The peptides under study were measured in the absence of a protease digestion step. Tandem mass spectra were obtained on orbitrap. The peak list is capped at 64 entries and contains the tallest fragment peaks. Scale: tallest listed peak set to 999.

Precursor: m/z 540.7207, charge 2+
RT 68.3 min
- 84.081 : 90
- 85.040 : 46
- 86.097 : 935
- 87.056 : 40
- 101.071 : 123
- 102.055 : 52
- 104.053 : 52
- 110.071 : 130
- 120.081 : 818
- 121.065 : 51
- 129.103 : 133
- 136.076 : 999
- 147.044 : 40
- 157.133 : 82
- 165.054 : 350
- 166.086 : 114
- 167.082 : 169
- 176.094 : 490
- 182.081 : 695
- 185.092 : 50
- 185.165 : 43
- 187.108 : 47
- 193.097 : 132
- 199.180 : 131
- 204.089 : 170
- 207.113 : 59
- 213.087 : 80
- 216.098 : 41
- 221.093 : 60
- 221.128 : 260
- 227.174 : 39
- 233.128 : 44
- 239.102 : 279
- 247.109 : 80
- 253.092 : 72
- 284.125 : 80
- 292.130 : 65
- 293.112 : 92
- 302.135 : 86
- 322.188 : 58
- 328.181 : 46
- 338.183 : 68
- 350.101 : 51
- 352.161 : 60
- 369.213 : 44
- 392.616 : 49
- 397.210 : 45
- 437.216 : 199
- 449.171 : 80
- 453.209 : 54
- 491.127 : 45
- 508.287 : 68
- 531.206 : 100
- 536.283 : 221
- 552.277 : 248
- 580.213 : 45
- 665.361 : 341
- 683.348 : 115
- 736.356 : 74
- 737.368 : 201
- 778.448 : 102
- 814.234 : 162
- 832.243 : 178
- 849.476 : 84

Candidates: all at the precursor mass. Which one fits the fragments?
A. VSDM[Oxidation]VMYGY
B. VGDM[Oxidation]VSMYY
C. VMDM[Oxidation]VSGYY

VSDM[Oxidation]VMYGY, listed as A. Per candidate, the matched b and y ions number 5 for A, 1 for B and 1 for C.

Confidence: strong, 90%
Not ruled out: VSDMVM[Oxidation]YGY (very weak, 5%)
Fragment matches (top candidate): 104.053 Imm-M; 136.076 Imm-Y; 182.081 y1; 187.108 b2; 221.093 y2-H2O; 239.102 y2; 284.125 b3-H2O; 302.135 b3; 350.101 int(SDM[Oxidation]); 449.171 b4
Apparently also in the isolation window: ETALLVDRY, 2+, precursor 540.29. Ions: 338.183 y2; 453.209 y3; 552.277 y4; 665.361 y5; 778.448 y6